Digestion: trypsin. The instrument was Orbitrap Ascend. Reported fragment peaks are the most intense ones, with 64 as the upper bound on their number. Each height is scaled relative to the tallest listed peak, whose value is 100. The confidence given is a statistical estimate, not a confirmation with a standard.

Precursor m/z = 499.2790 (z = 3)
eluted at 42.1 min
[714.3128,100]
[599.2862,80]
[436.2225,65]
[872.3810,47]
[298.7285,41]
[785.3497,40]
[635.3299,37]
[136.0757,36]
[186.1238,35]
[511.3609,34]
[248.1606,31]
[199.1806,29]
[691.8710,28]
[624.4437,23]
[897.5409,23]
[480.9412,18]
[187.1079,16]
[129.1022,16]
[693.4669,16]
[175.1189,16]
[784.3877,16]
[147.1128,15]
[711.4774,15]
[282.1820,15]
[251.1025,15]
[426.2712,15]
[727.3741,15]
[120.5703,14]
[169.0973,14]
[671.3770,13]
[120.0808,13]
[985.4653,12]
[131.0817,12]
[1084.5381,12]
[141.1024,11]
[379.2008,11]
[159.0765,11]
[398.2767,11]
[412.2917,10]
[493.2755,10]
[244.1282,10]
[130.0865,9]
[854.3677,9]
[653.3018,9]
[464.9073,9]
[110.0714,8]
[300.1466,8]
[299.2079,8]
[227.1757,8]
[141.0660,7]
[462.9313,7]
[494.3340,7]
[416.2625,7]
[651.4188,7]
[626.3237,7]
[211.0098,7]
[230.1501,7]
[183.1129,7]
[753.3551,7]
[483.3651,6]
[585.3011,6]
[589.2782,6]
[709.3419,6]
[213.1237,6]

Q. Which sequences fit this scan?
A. ILK(+57.02)VLSADYGMTK
Confidence: 0.90
Not ruled out: none close

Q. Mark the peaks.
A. 129.1022 y(1)-H2O; 130.0865 y(1)-NH3; 131.0817 int. SA-CO; 136.0757 imm. Y; 141.0660 int. SA-H2O; 147.1128 y(1); 159.0765 int. SA; 199.1806 a(2); 227.1757 b(2); 230.1501 y(2)-H2O; 248.1606 y(2); 299.2079 int. LK(+57.02); 300.1466 y(5)++; 379.2008 y(3); 398.2767 int. LK(+57.02)V; 412.2917 b(3); 436.2225 y(4); 483.3651 a(4); 493.2755 precursor-H2O+++; 494.3340 b(4)-NH3; 511.3609 b(4); 599.2862 y(5); 624.4437 b(5); 626.3237 y(11)-H2O++; 635.3299 y(11)++; 691.8710 y(12)++; 693.4669 b(6)-H2O; 711.4774 b(6); 714.3128 y(6); 785.3497 y(7); 854.3677 y(8)-H2O; 872.3810 y(8); 897.5409 b(8); 985.4653 y(9); 1084.5381 y(10)

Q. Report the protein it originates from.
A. Condensin complex subunit 1 (dpy-28, Q9U2M1), residues 276 to 288.

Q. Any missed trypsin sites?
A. The peptide contains none.

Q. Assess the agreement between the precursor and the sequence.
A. The theoretical m/z is 499.2778, which gives an error of +2.4 ppm.

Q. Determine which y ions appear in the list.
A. y1, y2, y3, y4, y5, y6, y7, y8, y9, y10, y11 and y12.